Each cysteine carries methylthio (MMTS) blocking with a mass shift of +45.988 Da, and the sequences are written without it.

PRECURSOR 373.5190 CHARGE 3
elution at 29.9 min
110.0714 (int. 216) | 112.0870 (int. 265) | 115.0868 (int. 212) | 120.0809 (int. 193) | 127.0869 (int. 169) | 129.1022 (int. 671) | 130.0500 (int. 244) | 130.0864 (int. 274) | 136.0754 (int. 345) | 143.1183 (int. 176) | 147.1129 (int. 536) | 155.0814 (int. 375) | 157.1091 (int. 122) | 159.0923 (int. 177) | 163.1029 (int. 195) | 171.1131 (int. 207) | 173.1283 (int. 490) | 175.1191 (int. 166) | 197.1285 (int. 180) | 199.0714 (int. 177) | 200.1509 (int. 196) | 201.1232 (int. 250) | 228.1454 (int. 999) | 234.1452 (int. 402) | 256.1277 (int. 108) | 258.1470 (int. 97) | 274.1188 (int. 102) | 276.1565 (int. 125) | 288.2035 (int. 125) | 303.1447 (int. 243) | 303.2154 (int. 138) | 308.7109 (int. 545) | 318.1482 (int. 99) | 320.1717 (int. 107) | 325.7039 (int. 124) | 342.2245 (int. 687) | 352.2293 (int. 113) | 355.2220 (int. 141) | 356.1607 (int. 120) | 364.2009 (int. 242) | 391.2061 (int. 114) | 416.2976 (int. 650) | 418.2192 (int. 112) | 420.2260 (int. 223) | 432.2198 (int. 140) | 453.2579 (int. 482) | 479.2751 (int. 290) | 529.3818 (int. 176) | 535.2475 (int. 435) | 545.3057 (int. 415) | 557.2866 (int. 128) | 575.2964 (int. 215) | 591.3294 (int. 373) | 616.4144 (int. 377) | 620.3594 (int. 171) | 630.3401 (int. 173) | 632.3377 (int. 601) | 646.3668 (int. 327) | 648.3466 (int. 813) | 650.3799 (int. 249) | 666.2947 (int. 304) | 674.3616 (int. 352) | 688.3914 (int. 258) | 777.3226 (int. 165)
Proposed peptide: RAPQMDWSK (very strong, 99%)
PTMs: none | Molecular formula: C48H75N15O14S | Matched intensity: 30% | Bonds covered: 7 of 8 | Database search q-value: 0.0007 | Protein's organism: Rattus norvegicus | Measured neutral mass: 1117.535 Da | Order not shown by the fragments: R1-A2
Fragment ions: 112.0870 = imm. R-NH3, 129.1022 = y(1)-H2O, 130.0864 = y(1)-NH3, 147.1129 = y(1), 159.0923 = imm. W, 163.1029 = b(3)^2, 200.1509 = a(2), 228.1454 = b(2), 234.1452 = y(2), 420.2260 = y(3), 453.2579 = b(4), 535.2475 = y(4), 666.2947 = y(5), 777.3226 = y(6)-NH3

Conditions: In terms of species, the sample is from Rattus norvegicus. Experimental condition: strain: BXH6 recombinant inbred; material: liver; genotype: Tuft1 nonsense mutant. The digesting enzyme was trypsin. MS2 spectra: HCD, acquired on Orbitrap Exploris 480.